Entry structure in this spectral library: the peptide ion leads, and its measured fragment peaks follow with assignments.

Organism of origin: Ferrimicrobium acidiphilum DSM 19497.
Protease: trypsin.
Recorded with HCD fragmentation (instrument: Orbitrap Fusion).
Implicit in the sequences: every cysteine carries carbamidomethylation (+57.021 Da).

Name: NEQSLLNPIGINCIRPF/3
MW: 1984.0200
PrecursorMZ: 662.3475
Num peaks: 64
173.407 2
183.148 11
216.097 4 a2
226.082 2 b2-H2O
228.133 2 internal-LN
244.092 4 b2
263.138 10 y2
268.165 2 internal-PIG
325.187 1 internal-LNP
372.151 5 b3
400.200 3
403.703 2 y6++
419.240 8 y3
426.209 1
440.215 2
441.171 3 b4-H2O
448.727 3
459.183 4 b4
482.759 2
491.272 2
527.246 2
532.324 7 y4
537.230 2
539.284 2
544.268 3 internal-NCIR
554.257 7 b5-H2O
555.253 3
556.308 2
572.267 8 b5
593.824 13 y10++
623.298 1
650.317 1
650.847 2 y11++
651.334 2
657.353 2 a6
667.343 2 b6-H2O
668.327 5 b6-NH3
685.353 10 b6
692.355 9 y5
714.373 5
737.354 2
754.371 2
764.360 3
765.346 4
771.396 2 a7
781.386 4 b7-H2O
782.373 11 b7-NH3
789.377 2 y6-NH3
799.396 28 b7
806.399 28 y6
817.369 3
879.425 2 b8-NH3
896.448 3 b8
919.484 9 y7
924.508 5
959.479 4 y8-NH3
976.505 100 y8
1038.552 2 a10
1049.528 2 b10-NH3
1066.555 3 b10
1089.588 5 y9
1186.641 10 y10
1300.685 2 y11
1301.693 2 y11 isotope
Posterior probability: 99%

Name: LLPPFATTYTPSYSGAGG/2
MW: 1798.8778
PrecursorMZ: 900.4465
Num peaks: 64
159.092 9
204.099 7 y3
227.176 7 b2
261.120 8 y4
330.146 8 y5-H2O
342.182 8 internal-PPF
348.153 18 y5
413.217 14 internal-PPFA
417.179 9
474.201 8
511.216 8 y6
514.267 15 internal-PPFAT
563.249 18 internal-PSYSGA
601.333 16
604.787 13
620.268 9
639.392 10 b6
647.302 12
667.809 11
676.815 12
677.312 17
685.819 9
695.302 67 y8
712.333 8
718.345 22
721.330 9
740.436 13 b7
777.870 10
778.366 44
786.878 100
796.352 35 y9
831.429 14
841.483 10 b8
861.420 20
879.428 49
891.466 7
902.460 13
915.423 7
974.166 14
974.497 16
992.510 12
997.508 9
997.842 18
998.178 12
1004.547 32 b9
1027.500 8
1028.502 16
1031.501 17
1045.499 16
1059.871 9
1060.202 10
1063.512 13
1087.573 26
1105.596 61 b10
1157.247 7
1160.551 15
1247.579 29
1271.679 12 b12-H2O
1289.673 14 b12
1320.615 8
1321.629 9
1434.726 7 b13-H2O
1452.746 7 b13
1572.748 15
Posterior probability: 99%

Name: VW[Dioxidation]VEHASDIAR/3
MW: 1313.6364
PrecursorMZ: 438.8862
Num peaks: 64
117.102 13
127.086 14
141.102 12
143.082 7
146.060 8
169.097 15
173.394 22
174.055 35
175.119 19 y1
186.124 78
200.103 11
201.125 7
202.050 8
214.119 26
243.145 10
246.155 8 y2
249.101 7 internal-EH-H2O
267.109 9 internal-EH
273.123 9
285.156 8
290.151 16 a2
318.146 18 b2
328.165 6
342.160 9 b5++
358.218 19
359.241 38 y3
366.180 13 internal-VEH
385.202 71 y7++
394.184 9
415.243 11
432.211 7
440.717 27 y8-H2O++
449.724 32 y8++
474.270 15 y4
479.269 21
487.337 17
493.267 7
499.259 50 y9++
514.789 15
518.253 9
526.763 15
547.773 7
550.307 24
550.809 26
561.301 58 y5
584.248 6 internal-W[Dioxidation]VEH
585.782 8
586.287 10
590.778 10
599.286 8 y10-H2O++
599.782 65 y10-NH3++
608.294 79 y10++
618.375 9
632.339 100 y6
639.274 7
655.300 6
715.431 88
717.428 10
769.398 48 y7
812.452 6
829.475 23
857.341 7
898.441 38 y8
957.528 18
Posterior probability: 90%

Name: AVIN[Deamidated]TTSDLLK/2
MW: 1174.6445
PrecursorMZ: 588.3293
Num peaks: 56
130.086 2 y1-NH3
131.118 1
133.061 2
136.076 2
143.118 32 a2
147.113 2 y1
171.113 25 b2
185.165 3
229.119 3 internal-IN[Deamidated]
239.176 2
260.197 2 y2
284.198 2 b3
320.161 2
330.168 2 internal-IN[Deamidated]T
373.282 5 y3
417.196 1 internal-TSDL
429.234 1 internal-VIN[Deamidated]T
437.732 1 y8-H2O++
442.726 1
485.264 2
488.310 2 y4
494.273 5 y9-H2O++
502.176 2
503.278 13 y9++
520.189 4
530.286 1
575.341 4 y5
591.282 1
597.256 3
613.330 1
615.266 3
633.274 8
636.793 2
670.354 1
676.389 13 y6
710.341 1
718.335 5
718.825 3
728.351 2
746.359 5
759.424 1 y7-H2O
767.863 3
777.437 14 y7
791.394 2
803.378 7 b8
846.458 1
854.459 2
855.456 3
857.426 4
859.920 2
874.454 5 y8-H2O
875.443 4 y8-NH3
891.481 1
892.464 100 y8
987.536 4 y9-H2O
1005.548 48 y9
Posterior probability: 99%